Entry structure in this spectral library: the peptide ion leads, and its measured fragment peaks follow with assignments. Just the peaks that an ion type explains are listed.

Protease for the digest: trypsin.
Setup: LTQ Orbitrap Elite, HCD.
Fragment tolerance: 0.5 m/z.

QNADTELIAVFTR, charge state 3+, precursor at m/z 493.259
157.13:3% <y1-H2O>; 175.09:8% <y1>; 226.12:2% <b2-NH3>; 243.15:4% <b2>; 276.21:7% <y2>;
314.19:3% <b3>; 353.77:3% <y6²⁺>; 406.27:6% <y3-NH3>; 407.21:1% <y3-NH3 iso1>; 412.15:4% <b4-NH3>;
413.19:1% <b4-NH3 iso1>; 423.26:41% <y3>; 424.25:8% <y3 iso1>; 429.26:4% <b4>; 512.26:4% <b5-H2O>;
513.24:6% <b5-NH3>; 522.34:45% <y4>; 523.32:12% <y4 iso1>; 530.27:5% <b5>; 576.39:2% <y5-NH3>;
593.43:100% <y5>; 594.37:30% <y5 iso1>; 641.33:11% <b6-H2O>; 659.35:22% <b6>; 660.29:6% <b6 iso1>;
706.49:24% <y6>; 707.47:9% <y6 iso1>; 754.39:11% <b7-H2O>; 755.37:11% <b7-NH3>; 756.41:3% <b7-NH3 iso1>;
772.40:22% <b7>; 773.34:9% <b7 iso1>; 819.49:4% <y7>; 820.50:2% <y7 iso1>
Confidence: 99%

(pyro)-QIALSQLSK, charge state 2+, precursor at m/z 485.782
129.10:11% <y1-H2O>; 147.12:8% <y1>; 197.15:25% <a2>; 216.14:10% <y2-H2O>; 225.14:4% <b2>;
234.18:18% <y2>; 268.16:6% <a3>; 296.22:10% <b3>; 329.20:12% <y3-H2O or y6-H2O²⁺>; 338.36:12% <y6²⁺>;
347.27:12% <y3>; 409.24:10% <b4>; 458.24:9% <y4-NH3>; 475.40:11% <y4>; 496.32:4% <b5>;
544.35:4% <y5-H2O>; 562.31:100% <y5>; 563.34:22% <y5 iso1>; 675.42:25% <y6>; 676.49:7% <y6 iso1>;
746.44:12% <y7>; 747.57:6% <y7 iso1>
Confidence: 99%

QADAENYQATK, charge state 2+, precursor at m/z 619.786
129.02:4% <y1-H2O>; 147.11:6% <y1>; 172.17:6% <a2>; 182.04:3% <b2-H2O>; 183.11:5% <b2-NH3>;
200.07:6% <b2>; 248.20:7% <y2>; 298.15:13% <b3-NH3>; 315.24:2% <b3>; 319.19:11% <y3>;
369.14:7% <b4-NH3>; 429.17:2% <y4-H2O>; 430.23:3% <y4-NH3>; 447.41:4% <y4>; 498.19:4% <b5-NH3>;
555.84:2% <y10²⁺>; 610.97:100% <prec-H2O²⁺>; 724.37:14% <y6>; 725.35:5% <y6 iso1>; 775.29:4% <b7-NH3>;
835.50:2% <y7-H2O>; 836.42:5% <y7-NH3>; 837.35:1% <y7-NH3 iso1>; 853.43:11% <y7>; 854.45:5% <y7 iso1>;
902.47:3% <b8-H2O>; 924.53:4% <y8>; 925.51:2% <y8 iso1>; 1039.59:11% <y9>; 1040.54:6% <y9 iso1>;
1075.54:2% <b10-NH3>; 1110.52:2% <y10>; 1111.56:2% <y10 iso1>
Confidence: 99%